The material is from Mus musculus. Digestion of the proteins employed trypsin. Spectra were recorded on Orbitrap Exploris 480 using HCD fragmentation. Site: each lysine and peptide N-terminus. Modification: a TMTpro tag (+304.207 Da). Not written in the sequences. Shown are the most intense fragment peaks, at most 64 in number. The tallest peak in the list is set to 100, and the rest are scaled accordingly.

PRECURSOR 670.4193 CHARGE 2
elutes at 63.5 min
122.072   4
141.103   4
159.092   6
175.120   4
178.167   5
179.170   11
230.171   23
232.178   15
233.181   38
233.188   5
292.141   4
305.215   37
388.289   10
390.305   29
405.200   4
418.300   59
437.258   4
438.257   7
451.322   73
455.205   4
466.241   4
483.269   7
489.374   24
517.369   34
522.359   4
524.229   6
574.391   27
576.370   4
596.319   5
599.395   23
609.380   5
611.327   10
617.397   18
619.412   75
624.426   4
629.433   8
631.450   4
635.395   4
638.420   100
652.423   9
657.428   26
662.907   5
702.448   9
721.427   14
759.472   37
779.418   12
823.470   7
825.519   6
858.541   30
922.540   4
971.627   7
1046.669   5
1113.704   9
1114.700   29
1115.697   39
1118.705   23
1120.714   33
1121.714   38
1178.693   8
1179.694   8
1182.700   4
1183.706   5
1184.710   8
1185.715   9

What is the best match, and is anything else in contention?
LVGM(ox)PAK
Reliability: high, 99%

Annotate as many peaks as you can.
451.322 [y(1)], 522.359 [y(2)], 619.412 [y(3)], 823.470 [y(5)], 922.540 [y(6)], 418.300 [b(1)], 517.369 [b(2)], 574.391 [b(3)], 721.427 [b(4)], 702.448 [y(4)-CH4SO], 759.472 [y(5)-CH4SO], 858.541 [y(6)-CH4SO], 657.428 [b(4)-CH4SO], 825.519 [b(6)-CH4SO], 390.305 [a(1)], 489.374 [a(2)], 638.420 [p-CH4SO++], 305.215 [whole tag]